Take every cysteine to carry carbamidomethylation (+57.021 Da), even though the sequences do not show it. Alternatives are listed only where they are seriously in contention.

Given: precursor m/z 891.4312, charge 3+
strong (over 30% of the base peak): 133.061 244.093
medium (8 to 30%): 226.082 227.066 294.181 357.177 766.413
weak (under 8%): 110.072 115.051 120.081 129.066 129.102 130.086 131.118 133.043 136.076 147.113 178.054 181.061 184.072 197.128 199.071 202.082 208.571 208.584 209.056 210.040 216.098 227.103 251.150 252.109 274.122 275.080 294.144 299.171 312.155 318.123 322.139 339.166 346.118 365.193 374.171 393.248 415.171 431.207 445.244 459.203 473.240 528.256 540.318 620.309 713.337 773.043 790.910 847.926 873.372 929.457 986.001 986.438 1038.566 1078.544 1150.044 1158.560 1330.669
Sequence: DQICGGALYNHIYESGKPEFVFK
Confidence: high
Monoisotopic mass: 2671.2741 Da; Mass error: -0.9 ppm; Matched intensity: 74%; Cleavages seen: 14 of 22; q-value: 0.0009; Measured neutral mass: 2671.272 Da
Ions assigned:
| m/z | ion |
|---|---|
| 147.113 | y1 |
| 294.181 | y2 |
| 393.248 | y3 |
| 197.128 | y3^2 |
| 540.318 | y4 |
| 766.413 | y6 |
| 1038.566 | y9 |
| 1330.669 | y11 |
| 790.910 | y13^2 |
| 847.926 | y14^2 |
| 929.457 | y15^2 |
| 986.001 | y16^2 |
| 1078.544 | y19^2 |
| 1158.560 | y20^2 |
| 244.093 | b2 |
| 357.177 | b3 |
| 129.102 | y1-H2O |
| 130.086 | y1-NH3 |
| 1150.044 | y20-NH3^2 |
| 226.082 | b2-H2O |
| 227.066 | b2-NH3 |
| 339.166 | b3-H2O |
| 216.098 | a2 |
| 115.051 | int GG |
| 129.066 | int GA |
| 227.103 | int PE |
| 251.150 | int HI |
| 252.109 | int NH |
| 274.122 | int IC |
| 275.080 | int CGG |
| 299.171 | int GGAL |
| 346.118 | int CGGA |
| 365.193 | int NHI |
| 374.171 | int PEF |
| 415.171 | int YNH |
| 459.203 | int QICG |
| 473.240 | int PEFV |
| 528.256 | int LYNH |
| 620.309 | int PEFVF |
| 110.072 | immonium H |
| 120.081 | immonium F |
| 133.043 | immonium C(cam) |
| 136.076 | immonium Y |

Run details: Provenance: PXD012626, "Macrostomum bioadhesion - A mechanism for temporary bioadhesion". Organism of origin: Macrostomum lignano. The digestion used trypsin. Tandem mass spectra were obtained on Q Exactive by means of HCD fragmentation.